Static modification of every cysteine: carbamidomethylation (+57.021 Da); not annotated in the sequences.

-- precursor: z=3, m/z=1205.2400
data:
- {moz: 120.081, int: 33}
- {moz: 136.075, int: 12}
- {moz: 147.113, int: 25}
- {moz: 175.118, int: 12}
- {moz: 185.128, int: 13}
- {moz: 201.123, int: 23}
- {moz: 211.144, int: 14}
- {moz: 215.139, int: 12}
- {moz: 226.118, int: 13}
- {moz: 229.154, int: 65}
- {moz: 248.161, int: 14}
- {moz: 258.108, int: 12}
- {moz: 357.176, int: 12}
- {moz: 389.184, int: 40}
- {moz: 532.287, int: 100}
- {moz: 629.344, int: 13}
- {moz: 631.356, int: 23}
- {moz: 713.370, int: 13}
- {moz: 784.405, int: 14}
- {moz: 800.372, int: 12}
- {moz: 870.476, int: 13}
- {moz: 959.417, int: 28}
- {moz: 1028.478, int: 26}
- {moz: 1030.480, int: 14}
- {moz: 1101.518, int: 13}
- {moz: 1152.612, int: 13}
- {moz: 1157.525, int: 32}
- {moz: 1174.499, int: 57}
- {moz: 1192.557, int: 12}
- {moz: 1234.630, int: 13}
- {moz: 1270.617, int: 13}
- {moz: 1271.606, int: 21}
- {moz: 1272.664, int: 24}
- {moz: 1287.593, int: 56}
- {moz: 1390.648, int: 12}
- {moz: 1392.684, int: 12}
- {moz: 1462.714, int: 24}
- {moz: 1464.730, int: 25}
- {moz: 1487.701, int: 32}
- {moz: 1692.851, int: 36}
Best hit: IIDLEEAEDEIEDIQQEITVLSQCDSSYVTK with an M+1 precursor
Confidence: fairly confident
Modifications: only the fixed ones | Molecular formula: C153H246N36O62S | Protein: Serine/threonine-protein kinase 26 (STK26, Q9P289) | Species: Homo sapiens | Neutral mass: 3612.698 Da (M+1 peak) | Order not shown by the fragments: I1-E6, E8-D9, E12-I18, T19-V20, S22-Q23, C24-V29
Fragment annotation:
* 1174.50 = y10
* 1287.59 = y11
* 1487.70 = y13
* 1157.53 = b10
* 959.42 = y8
* 1028.48 = b9
* 147.11 = y1
* 784.41 = b7
* 248.16 = y2
* 1270.62 = b11
* 713.37 = b6
* 136.08 = imm Y
* 357.18 = internal DIQ

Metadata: Species: Homo sapiens. Experimental condition: material: cells. For digestion, trypsin was used. Fragmentation by HCD.